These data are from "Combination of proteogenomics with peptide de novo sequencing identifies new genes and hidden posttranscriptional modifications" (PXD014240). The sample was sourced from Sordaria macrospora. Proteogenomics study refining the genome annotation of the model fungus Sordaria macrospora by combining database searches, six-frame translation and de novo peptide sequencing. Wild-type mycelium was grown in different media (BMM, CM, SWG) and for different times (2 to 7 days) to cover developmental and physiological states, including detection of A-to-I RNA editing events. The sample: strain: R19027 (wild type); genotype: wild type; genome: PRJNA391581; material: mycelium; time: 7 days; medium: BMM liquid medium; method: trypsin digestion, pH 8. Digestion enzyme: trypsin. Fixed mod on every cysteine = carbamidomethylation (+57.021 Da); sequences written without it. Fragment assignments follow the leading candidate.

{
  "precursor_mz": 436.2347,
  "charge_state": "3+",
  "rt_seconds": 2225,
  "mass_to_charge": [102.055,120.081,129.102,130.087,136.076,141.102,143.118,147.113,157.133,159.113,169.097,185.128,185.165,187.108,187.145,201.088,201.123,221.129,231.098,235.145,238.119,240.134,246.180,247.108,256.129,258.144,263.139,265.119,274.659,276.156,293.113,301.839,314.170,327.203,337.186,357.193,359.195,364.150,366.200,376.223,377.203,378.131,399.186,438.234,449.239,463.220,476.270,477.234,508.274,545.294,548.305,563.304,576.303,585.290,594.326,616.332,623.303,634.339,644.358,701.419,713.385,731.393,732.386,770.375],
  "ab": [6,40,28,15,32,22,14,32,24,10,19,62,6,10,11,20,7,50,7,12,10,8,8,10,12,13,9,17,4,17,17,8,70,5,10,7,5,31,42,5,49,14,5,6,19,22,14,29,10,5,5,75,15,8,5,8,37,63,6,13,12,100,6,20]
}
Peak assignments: y1 +K (147.113); y2 +E (276.156); y3 +T (377.203); y4 +V (476.270); y5 +S (563.304); y6 +A (634.339); y7 +P (731.393); y7++ (366.200); b2 +IA (185.128); b3 +E (314.170); b4 +Y (477.234); b5 +V (576.303); y1-H2O (129.102); y1-NH3 (130.087); y2-H2O (258.144); y3-H2O (359.195); y5-H2O (545.294); y6-H2O (616.332); y7-H2O (713.385); y7-H2O++ (357.193); a2 (157.133); a4 (449.239); a5 (548.305); internal PA-CO (141.102); internal SV-CO (159.113); internal PA (169.097); internal SV (187.108); internal AE (201.088); internal VT (201.123); internal TE (231.098); internal YV-CO (235.145); internal PAS-H2O (238.119); internal PAS (256.129); internal YV (263.139); internal EY-CO (265.119); internal EY (293.113); internal AEY (364.150); internal AEYV (463.220); internal PASVTE (585.290); Imm-E (102.055); Imm-Y (136.076)
ID: IAEYVPASVTEK
Posterior probability: 99%
Modifications: none
Molecular formula: C59H95N13O20
Calculated monoisotopic mass: 1305.6816 Da
Precursor error: +0.5 ppm
Bonds covered: 10 of 11
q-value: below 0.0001